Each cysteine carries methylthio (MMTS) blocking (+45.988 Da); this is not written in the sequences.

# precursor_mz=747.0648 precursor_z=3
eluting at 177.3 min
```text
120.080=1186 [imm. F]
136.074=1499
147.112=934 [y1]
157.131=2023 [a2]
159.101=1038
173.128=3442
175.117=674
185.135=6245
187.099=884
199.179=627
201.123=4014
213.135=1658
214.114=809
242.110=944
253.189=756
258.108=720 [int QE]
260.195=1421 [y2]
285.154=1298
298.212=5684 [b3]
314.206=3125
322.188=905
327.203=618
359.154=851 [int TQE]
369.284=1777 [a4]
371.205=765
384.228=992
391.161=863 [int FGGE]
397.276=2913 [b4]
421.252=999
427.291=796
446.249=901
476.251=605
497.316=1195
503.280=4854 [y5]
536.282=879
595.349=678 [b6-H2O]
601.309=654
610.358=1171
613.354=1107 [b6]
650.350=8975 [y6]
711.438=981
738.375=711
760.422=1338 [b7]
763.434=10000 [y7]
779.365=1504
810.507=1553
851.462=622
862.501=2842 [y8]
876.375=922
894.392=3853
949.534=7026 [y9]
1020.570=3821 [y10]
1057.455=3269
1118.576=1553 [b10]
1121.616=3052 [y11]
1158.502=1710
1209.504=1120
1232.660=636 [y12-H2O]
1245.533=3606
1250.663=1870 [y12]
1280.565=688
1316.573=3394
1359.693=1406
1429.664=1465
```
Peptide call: LALVSEFTQETASVIFGGEIK
How sure: 0.99
Also possible: none
Modifications: none | Molecular formula: C102H163N23O33 | Calculated monoisotopic mass: 2238.1784 Da | Mass error: -2.6 ppm | Bond coverage: 14 of 20 | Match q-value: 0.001 | Precursor neutral mass: 2238.173 Da

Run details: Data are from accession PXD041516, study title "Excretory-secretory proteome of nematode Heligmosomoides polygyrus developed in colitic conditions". Organism: Heligmosomoides polygyrus bakeri. Experimental condition: material: excretory-secretory products; time: L4 stage (6 days post infection). Digestion was done with trypsin. The mass spectrometer was LTQ Orbitrap Elite.